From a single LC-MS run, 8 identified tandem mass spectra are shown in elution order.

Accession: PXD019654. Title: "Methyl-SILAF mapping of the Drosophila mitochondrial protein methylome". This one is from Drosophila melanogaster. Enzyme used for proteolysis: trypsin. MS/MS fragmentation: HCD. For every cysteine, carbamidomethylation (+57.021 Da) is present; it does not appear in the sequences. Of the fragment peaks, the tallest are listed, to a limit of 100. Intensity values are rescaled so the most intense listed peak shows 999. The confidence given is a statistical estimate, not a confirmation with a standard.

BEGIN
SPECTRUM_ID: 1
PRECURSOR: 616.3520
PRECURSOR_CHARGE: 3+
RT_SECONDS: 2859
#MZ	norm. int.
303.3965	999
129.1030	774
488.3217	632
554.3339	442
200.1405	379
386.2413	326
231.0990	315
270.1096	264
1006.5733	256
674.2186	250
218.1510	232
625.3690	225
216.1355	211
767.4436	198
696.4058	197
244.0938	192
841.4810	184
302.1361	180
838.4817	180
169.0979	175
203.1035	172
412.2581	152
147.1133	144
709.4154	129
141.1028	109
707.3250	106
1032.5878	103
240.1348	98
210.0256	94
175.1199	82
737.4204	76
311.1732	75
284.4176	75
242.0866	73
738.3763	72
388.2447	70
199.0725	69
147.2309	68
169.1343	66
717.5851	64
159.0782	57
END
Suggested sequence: TEAKPVSKPAAAAAPAPAAK
Est. probability: 99%
Elemental formula: C82H139N23O25; Theoretical neutral mass: 1846.0312 Da; Intensity explained: 54%; Cleavages seen: 12 of 19
Labelled peaks:
  147.1133 y1
  218.1510 y2
  386.2413 y4
  554.3339 y6
  625.3690 y7
  696.4058 y8
  767.4436 y9
  838.4817 y10
  1006.5733 y12
  709.4154 y16(2+)
  231.0990 b2
  302.1361 b3
  841.4810 b8
  129.1030 y1-H2O
  200.1405 y2-H2O
  203.1035 a2
  240.1348 int(PAA)
  311.1732 int(PAAA)
  412.2581 int(KPVS)

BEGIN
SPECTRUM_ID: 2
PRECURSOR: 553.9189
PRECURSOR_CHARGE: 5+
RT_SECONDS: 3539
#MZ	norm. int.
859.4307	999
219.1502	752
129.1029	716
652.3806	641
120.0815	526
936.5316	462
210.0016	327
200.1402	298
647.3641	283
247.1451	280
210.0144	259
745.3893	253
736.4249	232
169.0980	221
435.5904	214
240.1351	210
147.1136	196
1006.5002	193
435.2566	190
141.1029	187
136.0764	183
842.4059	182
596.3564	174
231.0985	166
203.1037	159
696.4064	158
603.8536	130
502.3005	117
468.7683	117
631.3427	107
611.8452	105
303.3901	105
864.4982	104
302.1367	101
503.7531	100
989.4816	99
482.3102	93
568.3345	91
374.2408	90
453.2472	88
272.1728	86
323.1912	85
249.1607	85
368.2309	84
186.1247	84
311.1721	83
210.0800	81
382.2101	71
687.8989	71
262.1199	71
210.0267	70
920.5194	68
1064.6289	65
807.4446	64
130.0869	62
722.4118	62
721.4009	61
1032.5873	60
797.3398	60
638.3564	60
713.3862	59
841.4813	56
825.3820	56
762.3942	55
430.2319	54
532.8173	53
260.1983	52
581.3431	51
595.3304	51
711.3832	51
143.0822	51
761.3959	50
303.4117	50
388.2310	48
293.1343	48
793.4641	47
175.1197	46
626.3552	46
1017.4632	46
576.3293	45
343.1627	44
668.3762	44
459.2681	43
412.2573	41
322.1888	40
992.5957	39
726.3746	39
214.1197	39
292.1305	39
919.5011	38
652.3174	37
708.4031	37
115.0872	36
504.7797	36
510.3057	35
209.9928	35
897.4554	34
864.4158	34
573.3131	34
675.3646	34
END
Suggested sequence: TEAKPVSKPAAAAAPAPAAKPKDNPLPR at M+1
Est. probability: 99%
Elemental formula: C123H206N36O36; Theoretical neutral mass: 2763.5395 Da; Intensity explained: 35%; Cleavages seen: 20 of 27
Labelled peaks:
  175.1197 y1
  272.1728 y2
  482.3102 y4
  596.3564 y5
  711.3832 y6
  936.5316 y8
  468.7683 y8(2+)
  1064.6289 y9
  532.8173 y9(2+)
  568.3345 y10(2+)
  603.8536 y11(2+)
  652.3806 y12(2+)
  435.2566 y12(3+)
  687.8989 y13(2+)
  736.4249 y14(2+)
  231.0985 b2
  302.1367 b3
  430.2319 b4
  626.3552 b6
  713.3862 b7
  841.4813 b8
  576.3293 b12(2+)
  611.8452 b13(2+)
  647.3641 b14(2+)
  368.2309 y3-NH3
  919.5011 y8-NH3
  920.5194 b9-H2O
  638.3564 b14-H2O(2+)
  203.1037 a2
  214.1197 int(AAA)
  240.1351 int(PAA)
  311.1721 int(PAAA)
  382.2101 int(PAAAA)
  412.2573 int(KPVS)
  453.2472 int(PAAAAA)
  435.5904 y12(3+) 13C

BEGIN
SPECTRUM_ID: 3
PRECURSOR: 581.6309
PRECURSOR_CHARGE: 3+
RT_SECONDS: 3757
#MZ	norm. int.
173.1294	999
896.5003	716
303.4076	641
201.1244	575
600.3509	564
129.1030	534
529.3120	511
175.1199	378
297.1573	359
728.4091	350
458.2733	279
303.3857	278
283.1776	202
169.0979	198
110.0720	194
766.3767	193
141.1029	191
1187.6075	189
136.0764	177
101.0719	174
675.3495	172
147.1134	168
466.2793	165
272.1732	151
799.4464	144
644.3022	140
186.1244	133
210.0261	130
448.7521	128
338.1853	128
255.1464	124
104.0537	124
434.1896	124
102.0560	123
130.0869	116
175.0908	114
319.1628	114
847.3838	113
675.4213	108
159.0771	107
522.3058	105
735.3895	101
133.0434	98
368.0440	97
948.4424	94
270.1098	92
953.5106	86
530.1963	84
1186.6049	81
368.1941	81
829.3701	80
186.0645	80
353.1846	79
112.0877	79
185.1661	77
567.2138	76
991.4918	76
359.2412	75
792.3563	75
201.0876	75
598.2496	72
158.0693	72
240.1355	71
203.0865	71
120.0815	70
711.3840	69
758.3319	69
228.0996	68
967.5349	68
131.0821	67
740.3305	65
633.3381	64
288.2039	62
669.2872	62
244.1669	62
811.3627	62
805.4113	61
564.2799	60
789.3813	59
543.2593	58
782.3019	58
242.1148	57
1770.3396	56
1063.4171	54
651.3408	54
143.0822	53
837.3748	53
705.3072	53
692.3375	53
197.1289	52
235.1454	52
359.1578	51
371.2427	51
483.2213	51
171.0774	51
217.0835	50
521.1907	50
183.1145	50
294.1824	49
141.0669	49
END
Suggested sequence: ASEATSSAAAPAQAASVPR
Est. probability: 99%
Elemental formula: C71H119N23O28; Theoretical neutral mass: 1741.8595 Da; Intensity explained: 37%; Cleavages seen: 13 of 18
Labelled peaks:
  175.1199 y1
  272.1732 y2
  371.2427 y3
  186.1244 y3(2+)
  458.2733 y4
  529.3120 y5
  600.3509 y6
  728.4091 y7
  799.4464 y8
  896.5003 y9
  448.7521 y9(2+)
  967.5349 y10
  159.0771 b2
  359.1578 b4
  705.3072 b8
  847.3838 b10
  255.1464 y2-NH3
  711.3840 y7-NH3
  633.3381 y14-H2O(2+)
  141.0669 b2-H2O
  270.1098 b3-H2O
  758.3319 b9-H2O
  829.3701 b10-H2O
  131.0821 a2
  240.1355 int(AAP)
  297.1573 int(PAQ)
  368.1941 int(APAQ)
  101.0719 immonium Q
  102.0560 immonium E
  112.0877 immonium R-NH3

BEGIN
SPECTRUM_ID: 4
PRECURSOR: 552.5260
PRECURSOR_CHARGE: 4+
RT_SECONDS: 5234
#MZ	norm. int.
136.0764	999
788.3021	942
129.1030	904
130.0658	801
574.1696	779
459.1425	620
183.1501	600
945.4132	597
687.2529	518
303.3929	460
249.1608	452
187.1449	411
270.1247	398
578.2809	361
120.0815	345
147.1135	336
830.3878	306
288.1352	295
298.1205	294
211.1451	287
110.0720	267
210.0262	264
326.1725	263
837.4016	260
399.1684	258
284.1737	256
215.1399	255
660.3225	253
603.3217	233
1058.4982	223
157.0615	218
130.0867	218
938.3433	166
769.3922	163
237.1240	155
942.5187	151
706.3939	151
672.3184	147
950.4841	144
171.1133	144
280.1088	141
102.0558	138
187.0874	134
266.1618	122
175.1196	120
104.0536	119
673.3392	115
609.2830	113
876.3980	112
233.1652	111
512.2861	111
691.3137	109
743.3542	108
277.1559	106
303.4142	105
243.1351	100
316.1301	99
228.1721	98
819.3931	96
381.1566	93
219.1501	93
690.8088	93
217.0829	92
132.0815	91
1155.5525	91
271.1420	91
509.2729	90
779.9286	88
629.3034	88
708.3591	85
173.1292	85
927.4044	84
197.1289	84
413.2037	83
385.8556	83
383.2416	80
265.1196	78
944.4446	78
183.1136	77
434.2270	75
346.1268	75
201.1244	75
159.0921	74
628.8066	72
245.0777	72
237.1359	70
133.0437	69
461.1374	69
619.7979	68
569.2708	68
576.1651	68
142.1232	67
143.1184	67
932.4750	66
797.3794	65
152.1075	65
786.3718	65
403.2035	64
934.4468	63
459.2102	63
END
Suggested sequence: VKTYTDELTPLDSACEVHK at M+1
Est. probability: 99%
Elemental formula: C95H152N24O34S; Theoretical neutral mass: 2205.0623 Da; Intensity explained: 36%; Cleavages seen: 14 of 18
Labelled peaks:
  147.1135 y1
  284.1737 y2
  383.2416 y3
  512.2861 y4
  672.3184 y5
  743.3542 y6
  830.3878 y7
  945.4132 y8
  1058.4982 y9
  1155.5525 y10
  578.2809 y10(2+)
  385.8556 y10(3+)
  628.8066 y11(2+)
  228.1721 b2
  708.3591 b6
  837.4016 b7
  950.4841 b8
  129.1030 y1-H2O
  130.0867 y1-NH3
  266.1618 y2-H2O
  927.4044 y8-H2O
  569.2708 y10-H2O(2+)
  619.7979 y11-H2O(2+)
  211.1451 b2-NH3
  819.3931 b7-H2O
  932.4750 b8-H2O
  326.1725 int(PLD)
  346.1268 int(TDE)
  413.2037 int(PLDS)
  459.2102 int(TDEL)
  102.0558 immonium E
  110.0720 immonium H
  133.0437 immonium C(cam)
  136.0764 immonium Y
  629.3034 y11(2+) 13C

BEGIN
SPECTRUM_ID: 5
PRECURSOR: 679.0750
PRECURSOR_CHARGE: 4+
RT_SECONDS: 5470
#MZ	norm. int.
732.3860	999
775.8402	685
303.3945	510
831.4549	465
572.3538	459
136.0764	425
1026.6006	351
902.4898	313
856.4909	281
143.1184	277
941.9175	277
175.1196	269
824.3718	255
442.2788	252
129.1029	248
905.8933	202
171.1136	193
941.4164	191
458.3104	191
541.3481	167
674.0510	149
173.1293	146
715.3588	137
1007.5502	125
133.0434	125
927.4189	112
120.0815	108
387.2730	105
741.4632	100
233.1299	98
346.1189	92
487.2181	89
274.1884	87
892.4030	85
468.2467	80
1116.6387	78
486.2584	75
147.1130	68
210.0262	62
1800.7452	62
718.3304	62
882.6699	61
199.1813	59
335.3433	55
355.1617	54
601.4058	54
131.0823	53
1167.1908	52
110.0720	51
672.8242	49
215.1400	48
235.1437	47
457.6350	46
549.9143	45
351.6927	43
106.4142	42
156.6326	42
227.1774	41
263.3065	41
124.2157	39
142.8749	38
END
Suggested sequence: GYLEDRRPSSNCDPYAVCNAIVR at M+1
Est. probability: 98%
Elemental formula: C113H178N36O38S2; Theoretical neutral mass: 2711.2544 Da; Intensity explained: 58%; Cleavages seen: 11 of 22
Labelled peaks:
  175.1196 y1
  274.1884 y2
  387.2730 y3
  458.3104 y4
  572.3538 y5
  732.3860 y6
  831.4549 y7
  902.4898 y8
  718.3304 b12(2+)
  775.8402 b13(2+)
  824.3718 b14(2+)
  549.9143 b14(3+)
  905.8933 b15(2+)
  941.4164 b16(2+)
  715.3588 y6-NH3
  143.1184 int(AV-CO)
  171.1136 int(AV)
  346.1189 int(CNA)
  133.0434 immonium C(cam)
  136.0764 immonium Y
  941.9175 b16(2+) 13C

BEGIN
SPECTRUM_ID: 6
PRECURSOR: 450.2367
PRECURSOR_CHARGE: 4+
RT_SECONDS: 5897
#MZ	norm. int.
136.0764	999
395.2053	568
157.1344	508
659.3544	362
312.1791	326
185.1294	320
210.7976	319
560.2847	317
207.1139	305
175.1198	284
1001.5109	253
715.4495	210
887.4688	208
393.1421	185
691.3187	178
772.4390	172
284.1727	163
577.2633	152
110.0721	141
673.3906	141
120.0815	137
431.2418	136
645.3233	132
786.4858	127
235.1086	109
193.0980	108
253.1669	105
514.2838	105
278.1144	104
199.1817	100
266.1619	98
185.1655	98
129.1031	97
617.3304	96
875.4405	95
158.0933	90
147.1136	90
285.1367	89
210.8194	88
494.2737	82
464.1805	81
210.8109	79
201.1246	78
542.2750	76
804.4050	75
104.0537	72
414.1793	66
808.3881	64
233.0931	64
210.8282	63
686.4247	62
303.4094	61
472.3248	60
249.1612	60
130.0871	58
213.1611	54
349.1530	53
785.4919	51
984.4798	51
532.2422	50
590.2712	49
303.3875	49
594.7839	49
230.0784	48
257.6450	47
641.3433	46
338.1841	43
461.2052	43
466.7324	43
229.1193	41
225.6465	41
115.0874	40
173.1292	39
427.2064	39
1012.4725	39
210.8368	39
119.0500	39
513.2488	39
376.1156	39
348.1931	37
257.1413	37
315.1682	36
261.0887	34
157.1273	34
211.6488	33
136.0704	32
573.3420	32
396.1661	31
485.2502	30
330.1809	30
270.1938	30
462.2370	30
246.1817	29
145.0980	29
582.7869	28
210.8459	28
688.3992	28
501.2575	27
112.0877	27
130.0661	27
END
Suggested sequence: IRPM[Oxidation]MYIALTYDHR at M+2
Est. probability: 95%
Elemental formula: C80H126N22O21S2; Theoretical neutral mass: 1794.8909 Da; Intensity explained: 28%; Cleavages seen: 11 of 13
Labelled peaks:
  175.1198 y1
  312.1791 y2
  427.2064 y3
  590.2712 y4
  691.3187 y5
  804.4050 y6
  875.4405 y7
  330.1809 y8(3+)
  270.1938 b2
  514.2838 b4
  257.6450 b4(2+)
  645.3233 b5
  808.3881 b6
  158.0933 y1-NH3
  253.1669 b2-NH3
  617.3304 a5
  348.1931 int(YIA)
  532.2422 int(RPM[Oxidation]M)
  104.0537 immonium M
  110.0721 immonium H
  112.0877 immonium R-NH3
  136.0764 immonium Y

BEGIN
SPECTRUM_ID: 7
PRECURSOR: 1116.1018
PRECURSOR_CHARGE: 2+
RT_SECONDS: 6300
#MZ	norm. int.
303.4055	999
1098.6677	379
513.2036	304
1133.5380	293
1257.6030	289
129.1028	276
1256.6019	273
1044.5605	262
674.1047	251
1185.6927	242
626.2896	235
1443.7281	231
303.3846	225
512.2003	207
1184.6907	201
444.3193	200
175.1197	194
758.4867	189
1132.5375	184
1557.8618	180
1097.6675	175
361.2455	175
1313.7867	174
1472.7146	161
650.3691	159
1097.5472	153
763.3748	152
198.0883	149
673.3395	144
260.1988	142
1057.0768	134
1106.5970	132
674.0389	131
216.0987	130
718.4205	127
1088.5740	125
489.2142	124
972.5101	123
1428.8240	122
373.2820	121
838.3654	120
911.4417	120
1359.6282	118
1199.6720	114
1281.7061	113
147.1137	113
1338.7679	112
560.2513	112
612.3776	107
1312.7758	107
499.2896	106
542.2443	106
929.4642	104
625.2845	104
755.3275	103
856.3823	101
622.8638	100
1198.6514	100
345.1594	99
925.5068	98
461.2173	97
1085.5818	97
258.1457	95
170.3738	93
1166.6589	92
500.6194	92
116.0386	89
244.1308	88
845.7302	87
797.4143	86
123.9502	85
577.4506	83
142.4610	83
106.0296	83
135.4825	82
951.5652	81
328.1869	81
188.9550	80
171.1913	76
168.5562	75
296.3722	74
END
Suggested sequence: GSALCALEDKSPEIGKEAILK at M+2
Est. probability: 99%
Elemental formula: C96H165N25O33S; Theoretical neutral mass: 2228.1722 Da; Intensity explained: 31%; Cleavages seen: 12 of 20
Labelled peaks:
  147.1137 y1
  260.1988 y2
  373.2820 y3
  444.3193 y4
  758.4867 y7
  1097.6675 y10
  1184.6907 y11
  1312.7758 y12
  216.0987 b3
  489.2142 b5
  560.2513 b6
  673.3395 b7
  1132.5375 b11
  129.1028 y1-H2O
  198.0883 b3-H2O
  542.2443 b6-H2O
  461.2173 a5
  1106.5970 precursor-NH3(2+)
  1098.6677 y10 13C
  1133.5380 b11 13C
  1185.6927 y11 13C
  1313.7867 y12 13C

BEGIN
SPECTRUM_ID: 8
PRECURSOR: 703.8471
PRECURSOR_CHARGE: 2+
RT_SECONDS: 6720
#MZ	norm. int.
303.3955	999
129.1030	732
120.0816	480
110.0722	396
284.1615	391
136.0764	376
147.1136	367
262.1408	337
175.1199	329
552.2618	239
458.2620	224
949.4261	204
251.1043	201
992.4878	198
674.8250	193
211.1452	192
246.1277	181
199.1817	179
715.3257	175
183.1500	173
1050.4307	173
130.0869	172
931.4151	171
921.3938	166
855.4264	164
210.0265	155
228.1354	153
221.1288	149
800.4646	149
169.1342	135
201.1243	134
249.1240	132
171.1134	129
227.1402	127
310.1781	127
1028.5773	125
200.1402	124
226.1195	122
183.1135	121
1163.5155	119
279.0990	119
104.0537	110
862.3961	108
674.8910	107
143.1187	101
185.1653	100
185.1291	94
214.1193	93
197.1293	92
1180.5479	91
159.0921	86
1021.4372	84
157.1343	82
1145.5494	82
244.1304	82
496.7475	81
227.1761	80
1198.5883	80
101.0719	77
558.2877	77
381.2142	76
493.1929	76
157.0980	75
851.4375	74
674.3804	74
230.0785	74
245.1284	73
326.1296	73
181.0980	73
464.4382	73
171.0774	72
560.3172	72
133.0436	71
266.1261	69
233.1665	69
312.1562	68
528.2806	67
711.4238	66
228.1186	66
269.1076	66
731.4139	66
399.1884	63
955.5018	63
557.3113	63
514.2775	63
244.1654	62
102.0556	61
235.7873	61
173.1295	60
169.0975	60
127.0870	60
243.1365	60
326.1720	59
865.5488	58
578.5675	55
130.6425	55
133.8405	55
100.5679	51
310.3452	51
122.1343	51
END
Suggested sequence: [Formyl]-VVGMHYFSPVDK
Est. probability: 85%
Other candidates: something else (15%)
Elemental formula: C65H95N15O18S; Theoretical neutral mass: 1405.6700 Da; Intensity explained: 41%; Cleavages seen: 9 of 11
Labelled peaks:
  147.1136 y1
  262.1408 y2
  458.2620 y4
  855.4264 y7
  992.4878 y8
  496.7475 y8(2+)
  1180.5479 y10
  227.1402 b2
  284.1615 b3
  552.2618 b5
  715.3257 b6
  862.3961 b7
  949.4261 b8
  1145.5494 b10
  129.1030 y1-H2O
  130.0869 y1-NH3
  244.1304 y2-H2O
  1163.5155 y10-NH3
  931.4151 b8-H2O
  312.1562 int(PVD)
  326.1296 int(GMH)
  399.1884 int(SPVD)
  104.0537 immonium M
  110.0722 immonium H
  120.0816 immonium F
  136.0764 immonium Y